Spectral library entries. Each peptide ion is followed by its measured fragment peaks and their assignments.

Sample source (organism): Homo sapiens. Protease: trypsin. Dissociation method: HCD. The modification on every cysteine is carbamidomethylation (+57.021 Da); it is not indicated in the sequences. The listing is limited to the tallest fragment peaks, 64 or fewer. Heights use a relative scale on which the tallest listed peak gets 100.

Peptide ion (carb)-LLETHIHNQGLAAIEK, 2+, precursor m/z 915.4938
1. mass: 120.081 ab: 32
2. mass: 129.102 ab: 49 ion: a1
3. mass: 130.086 ab: 31 ion: y1-NH3
4. mass: 136.075 ab: 32
5. mass: 147.112 ab: 50 ion: y1
6. mass: 157.096 ab: 15 ion: b1
7. mass: 173.128 ab: 14
8. mass: 175.118 ab: 48
9. mass: 199.179 ab: 12
10. mass: 201.122 ab: 12
11. mass: 230.076 ab: 11
12. mass: 251.148 ab: 19 ion: int HI
13. mass: 255.107 ab: 35
14. mass: 258.143 ab: 56 ion: y2-H2O
15. mass: 270.180 ab: 18 ion: b2
16. mass: 273.118 ab: 15
17. mass: 276.154 ab: 42 ion: y2
18. mass: 389.238 ab: 14 ion: y3
19. mass: 460.273 ab: 32 ion: y4
20. mass: 500.272 ab: 15 ion: b4
21. mass: 526.260 ab: 17
22. mass: 531.304 ab: 15 ion: y5
23. mass: 593.801 ab: 31 ion: b10^2+
24. mass: 620.304 ab: 12
25. mass: 637.326 ab: 37 ion: b5
26. mass: 650.339 ab: 16 ion: b11^2+
27. mass: 664.357 ab: 15
28. mass: 665.861 ab: 13 ion: y12^2+
29. mass: 668.351 ab: 10
30. mass: 677.346 ab: 19 ion: b12-NH3^2+
31. mass: 685.858 ab: 88 ion: b12^2+
32. mass: 707.390 ab: 13
33. mass: 712.865 ab: 18 ion: b13-NH3^2+
34. mass: 716.391 ab: 15 ion: y13^2+
35. mass: 721.372 ab: 51 ion: b13^2+
36. mass: 750.409 ab: 20 ion: b6
37. mass: 778.381 ab: 16
38. mass: 837.941 ab: 17
39. mass: 857.443 ab: 16
40. mass: 858.428 ab: 12
41. mass: 874.447 ab: 13
42. mass: 884.438 ab: 37
43. mass: 885.497 ab: 13
44. mass: 887.464 ab: 12 ion: b7
45. mass: 893.985 ab: 70
46. mass: 906.464 ab: 15
47. mass: 906.972 ab: 100 ion: precursor-NH3^2+
48. mass: 907.460 ab: 50
49. mass: 943.507 ab: 28 ion: y9
50. mass: 967.514 ab: 12
51. mass: 1036.992 ab: 15
52. mass: 1052.503 ab: 15
53. mass: 1053.056 ab: 13
54. mass: 1053.541 ab: 13
55. mass: 1080.572 ab: 79 ion: y10
56. mass: 1094.516 ab: 42
57. mass: 1095.501 ab: 13
58. mass: 1100.540 ab: 12
59. mass: 1109.550 ab: 17
60. mass: 1138.543 ab: 39
61. mass: 1188.578 ab: 41
62. mass: 1189.056 ab: 15
63. mass: 1193.647 ab: 17 ion: y11
64. mass: 1239.089 ab: 13
Estimated probability: 99%